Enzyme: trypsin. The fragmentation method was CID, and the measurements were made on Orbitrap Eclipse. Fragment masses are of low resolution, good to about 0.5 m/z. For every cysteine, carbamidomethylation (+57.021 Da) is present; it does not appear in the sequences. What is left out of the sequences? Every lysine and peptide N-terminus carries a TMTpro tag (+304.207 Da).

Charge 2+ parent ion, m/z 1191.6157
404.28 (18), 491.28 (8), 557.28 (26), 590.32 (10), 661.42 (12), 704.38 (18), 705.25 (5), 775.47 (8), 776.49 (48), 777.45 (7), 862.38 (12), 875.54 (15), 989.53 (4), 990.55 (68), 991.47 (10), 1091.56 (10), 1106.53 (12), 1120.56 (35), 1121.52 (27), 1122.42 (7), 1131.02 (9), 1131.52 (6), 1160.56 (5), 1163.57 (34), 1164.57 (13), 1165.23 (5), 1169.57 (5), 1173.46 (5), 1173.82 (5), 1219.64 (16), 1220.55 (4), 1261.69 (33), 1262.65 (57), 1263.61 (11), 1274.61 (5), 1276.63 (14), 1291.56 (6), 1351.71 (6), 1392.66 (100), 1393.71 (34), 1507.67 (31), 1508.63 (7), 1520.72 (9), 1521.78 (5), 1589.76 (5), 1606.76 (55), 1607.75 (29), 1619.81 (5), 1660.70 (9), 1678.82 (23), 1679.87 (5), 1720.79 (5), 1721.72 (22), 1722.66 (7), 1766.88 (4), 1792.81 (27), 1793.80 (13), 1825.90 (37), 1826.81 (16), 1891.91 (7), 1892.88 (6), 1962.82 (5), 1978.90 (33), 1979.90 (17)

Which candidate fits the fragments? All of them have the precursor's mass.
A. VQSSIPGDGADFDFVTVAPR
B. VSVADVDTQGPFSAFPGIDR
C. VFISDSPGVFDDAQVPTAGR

B fits best. Ion matches (b and y): 4 for A, 28 for B and 3 for C.

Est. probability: 0.99
Peak identities:
  404.28 b1
  491.28 b2
  557.28 y5
  590.32 b3
  661.42 b4
  704.38 y6
  705.25 y6+i
  775.47 y7
  776.49 b5
  777.45 b5+i
  862.38 y8
  875.54 b6
  990.55 b7
  1091.56 b8
  1106.53 y10
  1163.57 y11
  1164.57 y11+i
  1219.64 b9
  1220.55 b9+i
  1274.61 y12-NH3
  1276.63 b10
  1291.56 y12
  1392.66 y13
  1393.71 y13+i
  1507.67 y14
  1508.63 y14+i
  1520.72 b12
  1521.78 b12+i
  1606.76 y15
  1660.70 b14-H2O
  1678.82 b14
  1679.87 b14+i
  1721.72 y16
  1722.66 y16+i
  1792.81 y17
  1793.80 y17+i
  1825.90 b15
  1826.81 b15+i
  1891.91 y18
  1892.88 y18+i
  1962.82 b17-NH3
  1978.90 y19